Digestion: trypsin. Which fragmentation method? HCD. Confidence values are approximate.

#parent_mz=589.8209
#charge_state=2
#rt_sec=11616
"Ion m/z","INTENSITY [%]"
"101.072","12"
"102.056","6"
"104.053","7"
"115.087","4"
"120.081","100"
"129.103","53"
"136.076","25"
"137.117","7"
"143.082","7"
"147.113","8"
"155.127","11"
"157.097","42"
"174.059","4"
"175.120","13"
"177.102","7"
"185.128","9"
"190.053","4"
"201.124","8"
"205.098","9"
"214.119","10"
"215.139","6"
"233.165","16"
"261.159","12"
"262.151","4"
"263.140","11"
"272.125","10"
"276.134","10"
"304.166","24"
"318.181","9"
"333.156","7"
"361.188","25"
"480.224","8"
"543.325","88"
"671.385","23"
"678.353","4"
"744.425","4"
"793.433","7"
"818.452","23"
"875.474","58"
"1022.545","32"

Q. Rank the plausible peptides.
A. (+43.01)-LFGFQPLASR (prob. 99%)

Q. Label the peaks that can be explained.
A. imm F 120.081 | y5+ 543.325 | y8+ 875.474 | a1+ 129.103 | b1+ 157.097 | y9+ 1022.545 | b3+ 361.188 | b2+ 304.166 | y6+ 671.385 | y7+ 818.452 | y1+ 175.120 | imm Q 101.072 | FQ internal 276.134 | FG internal 205.098 | LA internal 185.128 | FGFQ internal 480.224 | FG-CO internal 177.102 | GFQ internal 333.156 | y2+ 262.151

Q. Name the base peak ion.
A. The m/z 120.081 peak is imm F, meaning the immonium ion of phenylalanine.